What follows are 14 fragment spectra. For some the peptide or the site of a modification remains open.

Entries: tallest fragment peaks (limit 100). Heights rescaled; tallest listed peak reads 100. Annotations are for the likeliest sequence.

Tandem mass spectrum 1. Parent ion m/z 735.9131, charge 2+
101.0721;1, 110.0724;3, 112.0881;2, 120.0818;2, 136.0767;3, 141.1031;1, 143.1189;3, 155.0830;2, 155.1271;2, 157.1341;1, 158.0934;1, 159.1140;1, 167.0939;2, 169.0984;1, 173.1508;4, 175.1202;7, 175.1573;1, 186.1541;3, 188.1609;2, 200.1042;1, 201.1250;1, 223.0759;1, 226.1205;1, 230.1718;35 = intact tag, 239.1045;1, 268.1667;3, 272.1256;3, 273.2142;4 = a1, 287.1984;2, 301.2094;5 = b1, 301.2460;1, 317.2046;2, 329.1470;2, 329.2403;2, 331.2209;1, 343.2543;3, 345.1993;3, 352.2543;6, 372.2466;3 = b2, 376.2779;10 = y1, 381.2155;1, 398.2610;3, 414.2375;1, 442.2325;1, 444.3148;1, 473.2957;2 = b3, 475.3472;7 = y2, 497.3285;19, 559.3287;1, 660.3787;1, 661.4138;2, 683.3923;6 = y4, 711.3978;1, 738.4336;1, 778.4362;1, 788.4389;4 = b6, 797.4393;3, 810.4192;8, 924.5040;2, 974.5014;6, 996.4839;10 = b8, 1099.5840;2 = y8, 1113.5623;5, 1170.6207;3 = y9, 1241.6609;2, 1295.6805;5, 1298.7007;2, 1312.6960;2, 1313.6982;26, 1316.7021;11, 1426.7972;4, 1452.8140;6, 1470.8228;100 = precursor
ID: [TMT6plex]-AATLSDADVK[TMT6plex] and a sodium ion in place of a proton (+21.982 Da), position not fixed by the fragments
Confidence: 0.40

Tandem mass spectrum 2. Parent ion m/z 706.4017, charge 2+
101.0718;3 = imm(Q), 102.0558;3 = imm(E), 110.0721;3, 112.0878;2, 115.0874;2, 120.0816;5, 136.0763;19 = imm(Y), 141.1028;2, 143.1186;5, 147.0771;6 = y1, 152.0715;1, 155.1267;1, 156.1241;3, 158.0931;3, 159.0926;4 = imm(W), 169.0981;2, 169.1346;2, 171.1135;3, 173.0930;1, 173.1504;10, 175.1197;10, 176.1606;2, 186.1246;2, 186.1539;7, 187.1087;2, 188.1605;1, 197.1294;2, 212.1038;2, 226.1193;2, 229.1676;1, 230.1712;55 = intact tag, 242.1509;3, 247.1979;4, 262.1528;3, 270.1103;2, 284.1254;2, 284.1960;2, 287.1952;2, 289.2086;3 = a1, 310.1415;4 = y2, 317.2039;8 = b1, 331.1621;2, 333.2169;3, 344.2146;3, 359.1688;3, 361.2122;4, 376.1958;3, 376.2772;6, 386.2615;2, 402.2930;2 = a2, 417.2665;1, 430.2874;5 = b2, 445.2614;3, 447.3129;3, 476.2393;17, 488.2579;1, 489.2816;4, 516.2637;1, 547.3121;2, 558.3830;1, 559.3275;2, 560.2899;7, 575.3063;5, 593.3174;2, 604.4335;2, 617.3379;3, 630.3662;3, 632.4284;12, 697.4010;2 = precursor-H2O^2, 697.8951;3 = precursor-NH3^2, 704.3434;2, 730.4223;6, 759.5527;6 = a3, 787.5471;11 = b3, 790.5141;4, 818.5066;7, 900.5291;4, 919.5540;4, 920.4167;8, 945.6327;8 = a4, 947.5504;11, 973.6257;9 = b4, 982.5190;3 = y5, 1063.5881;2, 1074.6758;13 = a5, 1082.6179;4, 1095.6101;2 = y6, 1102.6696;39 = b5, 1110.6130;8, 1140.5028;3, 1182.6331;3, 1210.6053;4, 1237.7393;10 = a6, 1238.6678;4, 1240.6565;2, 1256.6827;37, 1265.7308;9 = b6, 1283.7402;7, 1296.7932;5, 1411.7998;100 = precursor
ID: [TMT6plex]-SLK[TMT6plex]WEYQ
Confidence: 0.95

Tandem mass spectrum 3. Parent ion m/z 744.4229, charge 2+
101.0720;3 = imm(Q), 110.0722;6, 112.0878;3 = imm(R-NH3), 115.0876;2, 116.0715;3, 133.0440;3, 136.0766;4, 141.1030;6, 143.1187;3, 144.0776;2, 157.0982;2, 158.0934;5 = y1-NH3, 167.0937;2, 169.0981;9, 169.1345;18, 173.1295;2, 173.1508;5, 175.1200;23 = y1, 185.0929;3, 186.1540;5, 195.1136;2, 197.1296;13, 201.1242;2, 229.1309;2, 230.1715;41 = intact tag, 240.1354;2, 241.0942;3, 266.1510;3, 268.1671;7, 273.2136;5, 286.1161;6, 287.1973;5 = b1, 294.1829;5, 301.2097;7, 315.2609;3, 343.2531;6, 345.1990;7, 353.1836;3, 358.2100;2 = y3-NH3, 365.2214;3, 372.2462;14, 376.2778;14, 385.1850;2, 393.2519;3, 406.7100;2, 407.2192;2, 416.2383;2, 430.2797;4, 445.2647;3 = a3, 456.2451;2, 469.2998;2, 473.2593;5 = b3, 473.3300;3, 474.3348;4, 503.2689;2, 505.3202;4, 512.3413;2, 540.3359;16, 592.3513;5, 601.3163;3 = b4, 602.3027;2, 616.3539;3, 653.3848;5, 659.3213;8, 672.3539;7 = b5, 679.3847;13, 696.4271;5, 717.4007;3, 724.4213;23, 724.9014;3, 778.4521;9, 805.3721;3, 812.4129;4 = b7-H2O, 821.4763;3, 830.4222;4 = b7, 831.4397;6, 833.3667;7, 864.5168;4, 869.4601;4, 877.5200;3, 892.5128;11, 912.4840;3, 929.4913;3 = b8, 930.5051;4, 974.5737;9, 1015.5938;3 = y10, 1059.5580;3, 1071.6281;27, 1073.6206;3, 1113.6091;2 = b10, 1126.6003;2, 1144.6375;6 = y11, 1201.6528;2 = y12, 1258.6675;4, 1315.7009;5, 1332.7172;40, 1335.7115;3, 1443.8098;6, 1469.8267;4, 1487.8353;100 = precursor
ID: [TMT6plex]-GGEQAASVLATVR
Confidence: 0.90

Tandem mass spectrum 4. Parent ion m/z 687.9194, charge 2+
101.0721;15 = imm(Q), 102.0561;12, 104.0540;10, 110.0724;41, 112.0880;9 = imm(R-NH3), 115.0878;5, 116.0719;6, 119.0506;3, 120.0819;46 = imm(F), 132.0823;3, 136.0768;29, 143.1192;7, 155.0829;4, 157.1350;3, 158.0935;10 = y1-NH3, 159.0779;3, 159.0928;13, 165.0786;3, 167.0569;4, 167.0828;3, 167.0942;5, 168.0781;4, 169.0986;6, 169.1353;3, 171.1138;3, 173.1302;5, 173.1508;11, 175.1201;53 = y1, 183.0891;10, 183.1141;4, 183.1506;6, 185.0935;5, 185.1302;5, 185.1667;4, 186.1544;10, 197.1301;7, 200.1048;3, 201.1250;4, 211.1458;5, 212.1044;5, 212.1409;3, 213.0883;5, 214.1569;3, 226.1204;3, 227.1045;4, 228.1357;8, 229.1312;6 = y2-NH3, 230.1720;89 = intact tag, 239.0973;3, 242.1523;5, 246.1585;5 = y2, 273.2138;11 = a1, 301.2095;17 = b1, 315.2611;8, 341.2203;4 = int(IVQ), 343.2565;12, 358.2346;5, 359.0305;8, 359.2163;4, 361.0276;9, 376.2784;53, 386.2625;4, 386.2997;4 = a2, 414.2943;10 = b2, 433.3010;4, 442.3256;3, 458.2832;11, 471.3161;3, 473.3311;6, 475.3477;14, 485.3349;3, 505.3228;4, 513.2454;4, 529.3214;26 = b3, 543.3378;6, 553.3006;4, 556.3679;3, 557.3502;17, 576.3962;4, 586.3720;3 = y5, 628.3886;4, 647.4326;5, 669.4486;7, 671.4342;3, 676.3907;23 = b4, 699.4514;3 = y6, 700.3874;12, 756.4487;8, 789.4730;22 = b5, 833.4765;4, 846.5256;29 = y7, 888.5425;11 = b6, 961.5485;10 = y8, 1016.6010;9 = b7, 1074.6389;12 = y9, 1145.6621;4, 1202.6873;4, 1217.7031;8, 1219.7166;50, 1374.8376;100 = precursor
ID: [TMT6plex]-AIDFIVQIAR
Confidence: 0.99

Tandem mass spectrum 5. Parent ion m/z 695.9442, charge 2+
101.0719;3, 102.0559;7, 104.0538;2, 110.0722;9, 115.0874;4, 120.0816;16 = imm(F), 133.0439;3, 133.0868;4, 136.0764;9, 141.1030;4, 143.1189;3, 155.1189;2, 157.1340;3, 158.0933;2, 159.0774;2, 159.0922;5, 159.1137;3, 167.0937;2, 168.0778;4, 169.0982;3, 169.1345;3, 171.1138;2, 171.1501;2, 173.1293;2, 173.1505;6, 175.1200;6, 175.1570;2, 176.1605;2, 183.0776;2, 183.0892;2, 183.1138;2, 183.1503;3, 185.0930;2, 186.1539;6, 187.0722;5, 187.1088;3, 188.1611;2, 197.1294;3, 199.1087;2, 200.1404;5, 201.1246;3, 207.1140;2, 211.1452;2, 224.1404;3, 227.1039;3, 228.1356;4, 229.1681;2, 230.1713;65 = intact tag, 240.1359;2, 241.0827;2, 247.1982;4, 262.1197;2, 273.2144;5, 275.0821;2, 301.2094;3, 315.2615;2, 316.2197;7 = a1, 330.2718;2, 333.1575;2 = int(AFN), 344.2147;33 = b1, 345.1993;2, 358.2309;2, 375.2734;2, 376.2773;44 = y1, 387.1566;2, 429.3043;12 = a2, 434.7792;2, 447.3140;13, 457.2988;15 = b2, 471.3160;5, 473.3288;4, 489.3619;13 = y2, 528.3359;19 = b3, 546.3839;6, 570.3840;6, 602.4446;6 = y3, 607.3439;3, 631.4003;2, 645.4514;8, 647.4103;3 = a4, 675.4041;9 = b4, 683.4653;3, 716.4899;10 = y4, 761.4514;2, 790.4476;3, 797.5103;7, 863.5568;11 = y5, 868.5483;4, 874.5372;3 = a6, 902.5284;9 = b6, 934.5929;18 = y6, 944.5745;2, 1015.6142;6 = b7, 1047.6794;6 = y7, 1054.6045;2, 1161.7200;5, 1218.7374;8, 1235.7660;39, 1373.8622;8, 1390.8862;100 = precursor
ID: [TMT6plex]-NIAFNLLK[TMT6plex]
Confidence: 0.99

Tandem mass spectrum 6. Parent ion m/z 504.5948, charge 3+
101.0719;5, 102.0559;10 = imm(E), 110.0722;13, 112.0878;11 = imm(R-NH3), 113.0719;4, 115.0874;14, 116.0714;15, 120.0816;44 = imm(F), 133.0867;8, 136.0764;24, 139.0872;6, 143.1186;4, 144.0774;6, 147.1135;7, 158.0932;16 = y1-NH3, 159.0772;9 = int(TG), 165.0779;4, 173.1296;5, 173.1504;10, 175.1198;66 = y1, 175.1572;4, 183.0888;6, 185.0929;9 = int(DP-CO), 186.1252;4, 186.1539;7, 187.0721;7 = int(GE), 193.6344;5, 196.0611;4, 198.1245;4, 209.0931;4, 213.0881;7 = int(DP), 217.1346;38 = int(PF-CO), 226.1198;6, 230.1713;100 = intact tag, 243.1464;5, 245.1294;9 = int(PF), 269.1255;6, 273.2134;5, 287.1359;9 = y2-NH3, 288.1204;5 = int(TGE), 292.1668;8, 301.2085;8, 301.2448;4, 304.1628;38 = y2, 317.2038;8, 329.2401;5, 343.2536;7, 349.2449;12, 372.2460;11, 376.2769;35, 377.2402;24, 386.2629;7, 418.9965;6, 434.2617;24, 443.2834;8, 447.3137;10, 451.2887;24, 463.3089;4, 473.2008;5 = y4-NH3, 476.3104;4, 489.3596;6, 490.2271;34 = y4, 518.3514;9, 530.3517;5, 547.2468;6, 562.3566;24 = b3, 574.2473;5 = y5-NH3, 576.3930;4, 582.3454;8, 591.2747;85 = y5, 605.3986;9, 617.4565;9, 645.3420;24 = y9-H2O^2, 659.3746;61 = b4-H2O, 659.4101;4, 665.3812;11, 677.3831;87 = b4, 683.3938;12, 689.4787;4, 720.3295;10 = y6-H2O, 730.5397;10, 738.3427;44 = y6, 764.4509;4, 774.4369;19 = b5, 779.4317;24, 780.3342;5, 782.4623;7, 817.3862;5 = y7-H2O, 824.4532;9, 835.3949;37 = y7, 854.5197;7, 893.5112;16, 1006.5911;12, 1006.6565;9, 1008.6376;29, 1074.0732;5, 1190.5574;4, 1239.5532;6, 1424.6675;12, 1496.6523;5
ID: FGK[TMT6plex]DPFTGEER
Confidence: 0.99

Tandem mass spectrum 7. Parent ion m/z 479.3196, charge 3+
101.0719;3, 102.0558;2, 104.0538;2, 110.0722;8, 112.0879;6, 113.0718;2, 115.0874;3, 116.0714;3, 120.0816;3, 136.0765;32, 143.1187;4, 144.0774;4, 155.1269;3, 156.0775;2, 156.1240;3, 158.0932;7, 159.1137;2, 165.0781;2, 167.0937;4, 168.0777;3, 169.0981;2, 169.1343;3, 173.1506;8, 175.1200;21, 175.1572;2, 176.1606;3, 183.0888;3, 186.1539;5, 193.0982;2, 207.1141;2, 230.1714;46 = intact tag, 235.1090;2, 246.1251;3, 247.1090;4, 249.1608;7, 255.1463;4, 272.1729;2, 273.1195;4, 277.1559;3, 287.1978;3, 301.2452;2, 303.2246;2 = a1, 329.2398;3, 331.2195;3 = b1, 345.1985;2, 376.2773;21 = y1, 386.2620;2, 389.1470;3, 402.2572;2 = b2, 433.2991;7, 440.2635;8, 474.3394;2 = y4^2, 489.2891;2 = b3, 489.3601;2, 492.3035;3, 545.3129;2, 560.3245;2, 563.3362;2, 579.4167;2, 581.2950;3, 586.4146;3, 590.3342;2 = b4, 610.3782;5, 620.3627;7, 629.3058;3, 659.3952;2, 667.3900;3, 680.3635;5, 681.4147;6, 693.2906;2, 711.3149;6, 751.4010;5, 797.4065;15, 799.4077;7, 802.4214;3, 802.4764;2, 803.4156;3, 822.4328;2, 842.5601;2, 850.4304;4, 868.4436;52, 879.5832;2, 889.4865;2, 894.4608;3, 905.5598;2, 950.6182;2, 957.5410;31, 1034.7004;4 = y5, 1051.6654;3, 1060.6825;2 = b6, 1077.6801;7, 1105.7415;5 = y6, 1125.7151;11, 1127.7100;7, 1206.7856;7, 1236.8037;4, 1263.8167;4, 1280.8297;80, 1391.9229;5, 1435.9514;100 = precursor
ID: [TMT6plex]-TASTIK[TMT6plex]K[TMT6plex]
Confidence: 0.60

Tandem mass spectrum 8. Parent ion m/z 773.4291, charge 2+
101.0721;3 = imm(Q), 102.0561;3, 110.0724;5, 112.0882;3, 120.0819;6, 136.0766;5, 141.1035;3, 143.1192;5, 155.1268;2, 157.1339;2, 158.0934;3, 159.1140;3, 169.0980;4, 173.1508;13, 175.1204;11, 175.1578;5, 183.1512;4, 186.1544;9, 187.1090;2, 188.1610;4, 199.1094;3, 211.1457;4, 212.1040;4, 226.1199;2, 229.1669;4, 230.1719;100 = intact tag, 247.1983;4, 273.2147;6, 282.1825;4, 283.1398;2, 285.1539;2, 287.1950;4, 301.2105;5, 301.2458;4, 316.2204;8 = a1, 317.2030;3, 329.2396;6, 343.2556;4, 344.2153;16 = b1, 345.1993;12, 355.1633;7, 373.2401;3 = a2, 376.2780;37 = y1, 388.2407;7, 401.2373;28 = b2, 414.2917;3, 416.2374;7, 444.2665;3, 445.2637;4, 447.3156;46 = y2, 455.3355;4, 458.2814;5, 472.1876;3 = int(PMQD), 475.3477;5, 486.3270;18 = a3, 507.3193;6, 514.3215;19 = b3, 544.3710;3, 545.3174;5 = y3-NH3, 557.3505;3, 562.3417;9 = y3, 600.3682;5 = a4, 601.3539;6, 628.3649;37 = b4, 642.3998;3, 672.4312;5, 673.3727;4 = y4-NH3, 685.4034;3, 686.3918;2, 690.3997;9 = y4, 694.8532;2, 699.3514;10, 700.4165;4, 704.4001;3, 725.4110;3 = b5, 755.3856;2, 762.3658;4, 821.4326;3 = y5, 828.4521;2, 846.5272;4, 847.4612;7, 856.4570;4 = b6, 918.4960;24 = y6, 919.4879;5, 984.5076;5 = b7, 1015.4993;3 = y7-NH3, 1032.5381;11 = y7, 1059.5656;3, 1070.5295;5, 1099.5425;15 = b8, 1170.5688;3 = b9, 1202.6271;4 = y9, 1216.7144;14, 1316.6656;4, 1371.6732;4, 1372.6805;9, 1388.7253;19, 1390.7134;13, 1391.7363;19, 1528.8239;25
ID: [TMT6plex]-NGINPMQDAK[TMT6plex]
Confidence: 0.99

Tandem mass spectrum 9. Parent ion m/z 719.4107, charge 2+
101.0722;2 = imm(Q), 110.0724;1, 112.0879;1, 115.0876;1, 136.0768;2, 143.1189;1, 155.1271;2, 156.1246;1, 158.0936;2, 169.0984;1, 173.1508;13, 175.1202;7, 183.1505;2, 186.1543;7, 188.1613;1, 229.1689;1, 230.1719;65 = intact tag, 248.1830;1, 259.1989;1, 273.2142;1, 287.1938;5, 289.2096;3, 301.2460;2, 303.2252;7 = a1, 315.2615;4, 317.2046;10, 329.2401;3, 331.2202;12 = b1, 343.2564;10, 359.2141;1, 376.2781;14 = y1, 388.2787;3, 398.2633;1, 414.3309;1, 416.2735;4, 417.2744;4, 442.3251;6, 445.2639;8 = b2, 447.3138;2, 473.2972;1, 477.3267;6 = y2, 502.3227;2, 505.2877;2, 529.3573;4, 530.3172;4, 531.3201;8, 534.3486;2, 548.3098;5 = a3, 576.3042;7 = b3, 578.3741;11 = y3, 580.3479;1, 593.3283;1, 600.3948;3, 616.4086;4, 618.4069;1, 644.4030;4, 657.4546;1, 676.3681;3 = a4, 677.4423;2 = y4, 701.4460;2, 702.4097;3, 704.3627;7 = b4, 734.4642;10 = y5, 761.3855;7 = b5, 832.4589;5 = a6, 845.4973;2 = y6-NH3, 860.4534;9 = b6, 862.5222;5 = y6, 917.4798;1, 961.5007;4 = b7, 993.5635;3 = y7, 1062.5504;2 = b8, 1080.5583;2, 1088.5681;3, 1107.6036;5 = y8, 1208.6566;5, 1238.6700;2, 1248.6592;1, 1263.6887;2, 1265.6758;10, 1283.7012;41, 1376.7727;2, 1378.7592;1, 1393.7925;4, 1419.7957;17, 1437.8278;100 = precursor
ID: [TMT6plex]-TNMQGVTTK[TMT6plex]
Confidence: 0.99

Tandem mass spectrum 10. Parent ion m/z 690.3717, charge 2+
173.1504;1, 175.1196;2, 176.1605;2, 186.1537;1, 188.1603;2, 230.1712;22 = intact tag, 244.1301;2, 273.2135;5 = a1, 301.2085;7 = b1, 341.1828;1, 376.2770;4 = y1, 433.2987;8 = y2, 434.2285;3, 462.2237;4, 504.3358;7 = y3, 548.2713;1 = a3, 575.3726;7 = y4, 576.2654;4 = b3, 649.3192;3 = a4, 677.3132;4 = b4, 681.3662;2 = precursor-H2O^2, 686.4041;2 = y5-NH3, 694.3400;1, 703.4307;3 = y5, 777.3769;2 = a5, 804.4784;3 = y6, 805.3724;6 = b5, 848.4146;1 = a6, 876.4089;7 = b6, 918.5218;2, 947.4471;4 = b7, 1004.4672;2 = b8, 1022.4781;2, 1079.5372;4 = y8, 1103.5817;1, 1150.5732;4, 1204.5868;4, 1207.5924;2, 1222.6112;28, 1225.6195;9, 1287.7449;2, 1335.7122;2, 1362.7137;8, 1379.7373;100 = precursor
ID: [TMT6plex]-AC[Carbamidomethyl]N[Deamidated]TQAAGK[TMT6plex]
Confidence: 0.98

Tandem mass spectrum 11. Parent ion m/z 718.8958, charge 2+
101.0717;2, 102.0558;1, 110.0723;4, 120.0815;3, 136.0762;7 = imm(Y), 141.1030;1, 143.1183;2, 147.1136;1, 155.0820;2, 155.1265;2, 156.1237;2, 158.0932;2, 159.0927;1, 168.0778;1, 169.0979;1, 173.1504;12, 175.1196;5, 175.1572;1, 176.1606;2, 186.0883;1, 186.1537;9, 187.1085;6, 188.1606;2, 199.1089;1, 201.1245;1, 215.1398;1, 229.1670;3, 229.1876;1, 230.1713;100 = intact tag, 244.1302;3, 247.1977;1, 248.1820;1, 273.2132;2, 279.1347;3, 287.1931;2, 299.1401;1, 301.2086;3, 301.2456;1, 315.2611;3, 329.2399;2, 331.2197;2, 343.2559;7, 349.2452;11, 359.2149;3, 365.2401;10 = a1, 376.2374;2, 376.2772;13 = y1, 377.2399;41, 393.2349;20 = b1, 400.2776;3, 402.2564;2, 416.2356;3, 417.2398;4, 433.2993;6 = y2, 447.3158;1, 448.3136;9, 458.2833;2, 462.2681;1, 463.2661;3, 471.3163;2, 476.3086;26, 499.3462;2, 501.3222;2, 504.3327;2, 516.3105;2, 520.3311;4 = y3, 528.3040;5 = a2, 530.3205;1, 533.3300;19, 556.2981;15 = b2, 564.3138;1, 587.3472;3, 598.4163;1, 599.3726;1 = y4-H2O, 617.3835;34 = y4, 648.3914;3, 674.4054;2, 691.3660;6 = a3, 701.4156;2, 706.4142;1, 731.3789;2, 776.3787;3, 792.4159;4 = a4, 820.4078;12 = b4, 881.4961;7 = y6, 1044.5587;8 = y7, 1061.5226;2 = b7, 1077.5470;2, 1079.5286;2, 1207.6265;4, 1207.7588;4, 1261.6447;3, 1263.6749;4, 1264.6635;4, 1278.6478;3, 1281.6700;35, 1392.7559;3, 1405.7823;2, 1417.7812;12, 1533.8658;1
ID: [TMT6plex]-YYYTPSGK[TMT6plex]
Confidence: 0.99

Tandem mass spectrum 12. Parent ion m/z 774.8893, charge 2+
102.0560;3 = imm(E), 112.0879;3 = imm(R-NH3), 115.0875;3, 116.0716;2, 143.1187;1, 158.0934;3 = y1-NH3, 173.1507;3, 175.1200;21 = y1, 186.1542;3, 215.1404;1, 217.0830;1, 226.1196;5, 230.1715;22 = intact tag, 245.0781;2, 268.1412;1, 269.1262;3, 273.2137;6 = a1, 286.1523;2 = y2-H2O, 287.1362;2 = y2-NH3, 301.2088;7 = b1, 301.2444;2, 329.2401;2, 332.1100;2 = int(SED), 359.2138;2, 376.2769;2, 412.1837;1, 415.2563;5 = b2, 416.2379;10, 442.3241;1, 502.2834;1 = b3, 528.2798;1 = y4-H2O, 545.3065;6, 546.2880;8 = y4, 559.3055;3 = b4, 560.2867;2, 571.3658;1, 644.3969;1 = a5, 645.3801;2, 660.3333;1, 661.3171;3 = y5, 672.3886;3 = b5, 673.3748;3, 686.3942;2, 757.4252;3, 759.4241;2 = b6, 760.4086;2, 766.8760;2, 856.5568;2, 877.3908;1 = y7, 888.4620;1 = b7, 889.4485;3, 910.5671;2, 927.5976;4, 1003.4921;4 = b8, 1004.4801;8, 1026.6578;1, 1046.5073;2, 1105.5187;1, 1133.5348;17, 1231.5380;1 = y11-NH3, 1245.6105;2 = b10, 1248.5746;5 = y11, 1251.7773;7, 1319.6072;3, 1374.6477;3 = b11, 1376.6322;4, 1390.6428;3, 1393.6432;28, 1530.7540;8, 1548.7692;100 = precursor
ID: [TMT6plex]-ANSGLSEDEIQ[Deamidated]R
Confidence: 0.90

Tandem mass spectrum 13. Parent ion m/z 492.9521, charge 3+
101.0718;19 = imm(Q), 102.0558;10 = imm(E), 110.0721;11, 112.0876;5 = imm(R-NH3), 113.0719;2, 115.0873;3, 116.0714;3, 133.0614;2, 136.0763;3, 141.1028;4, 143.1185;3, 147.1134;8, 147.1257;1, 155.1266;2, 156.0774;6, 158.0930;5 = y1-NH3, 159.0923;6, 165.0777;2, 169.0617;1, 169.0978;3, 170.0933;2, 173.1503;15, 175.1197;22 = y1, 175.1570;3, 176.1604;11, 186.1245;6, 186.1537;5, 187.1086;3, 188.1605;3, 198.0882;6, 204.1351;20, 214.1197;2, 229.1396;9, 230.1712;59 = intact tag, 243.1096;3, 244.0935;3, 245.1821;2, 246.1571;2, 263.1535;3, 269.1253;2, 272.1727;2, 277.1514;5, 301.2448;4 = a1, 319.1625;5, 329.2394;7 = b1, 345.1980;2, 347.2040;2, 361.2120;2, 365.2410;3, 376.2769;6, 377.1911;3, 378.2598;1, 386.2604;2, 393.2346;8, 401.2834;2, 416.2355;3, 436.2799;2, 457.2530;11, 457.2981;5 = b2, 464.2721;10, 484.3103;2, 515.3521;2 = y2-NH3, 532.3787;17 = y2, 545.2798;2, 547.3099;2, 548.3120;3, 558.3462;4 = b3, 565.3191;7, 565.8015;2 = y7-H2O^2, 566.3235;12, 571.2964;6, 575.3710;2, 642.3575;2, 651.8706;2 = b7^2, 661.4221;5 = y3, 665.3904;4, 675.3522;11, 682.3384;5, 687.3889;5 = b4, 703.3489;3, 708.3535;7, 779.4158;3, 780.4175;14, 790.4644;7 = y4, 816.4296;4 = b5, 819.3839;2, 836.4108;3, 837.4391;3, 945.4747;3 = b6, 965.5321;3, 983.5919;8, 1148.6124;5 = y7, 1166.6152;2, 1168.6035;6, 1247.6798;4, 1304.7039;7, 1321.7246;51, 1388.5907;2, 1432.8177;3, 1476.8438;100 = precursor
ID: [TMT6plex]-VQTEEEK[TMT6plex]R
Confidence: 0.90

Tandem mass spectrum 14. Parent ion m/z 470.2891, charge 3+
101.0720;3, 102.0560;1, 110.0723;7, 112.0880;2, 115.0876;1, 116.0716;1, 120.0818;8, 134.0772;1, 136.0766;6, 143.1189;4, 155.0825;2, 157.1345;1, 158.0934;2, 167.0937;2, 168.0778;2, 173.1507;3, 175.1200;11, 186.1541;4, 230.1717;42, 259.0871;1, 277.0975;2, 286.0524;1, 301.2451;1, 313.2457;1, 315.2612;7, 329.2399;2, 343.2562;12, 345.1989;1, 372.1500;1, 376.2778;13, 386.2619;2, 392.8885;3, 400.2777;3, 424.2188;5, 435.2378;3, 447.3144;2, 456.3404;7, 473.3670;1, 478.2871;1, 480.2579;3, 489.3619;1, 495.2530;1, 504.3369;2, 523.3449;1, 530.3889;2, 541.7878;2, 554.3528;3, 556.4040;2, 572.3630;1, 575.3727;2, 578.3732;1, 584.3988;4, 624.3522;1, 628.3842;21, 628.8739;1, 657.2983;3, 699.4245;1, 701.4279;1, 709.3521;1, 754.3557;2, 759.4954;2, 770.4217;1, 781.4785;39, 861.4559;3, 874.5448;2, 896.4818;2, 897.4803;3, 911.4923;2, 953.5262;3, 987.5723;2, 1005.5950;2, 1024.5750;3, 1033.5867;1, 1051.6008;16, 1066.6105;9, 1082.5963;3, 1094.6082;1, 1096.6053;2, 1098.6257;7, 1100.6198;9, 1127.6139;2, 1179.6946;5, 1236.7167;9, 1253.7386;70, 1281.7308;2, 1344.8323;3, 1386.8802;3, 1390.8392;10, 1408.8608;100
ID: unidentified

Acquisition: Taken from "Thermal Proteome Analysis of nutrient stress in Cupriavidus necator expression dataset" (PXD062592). This sample is of Cupriavidus necator H16 origin. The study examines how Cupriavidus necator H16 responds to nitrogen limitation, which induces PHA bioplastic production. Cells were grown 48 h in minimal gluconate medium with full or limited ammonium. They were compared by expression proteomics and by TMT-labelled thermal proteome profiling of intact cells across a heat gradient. Peptides were generated by digestion with trypsin. Data were collected on Q Exactive. The software merged each recognised isotope cluster into one peak at charge 1.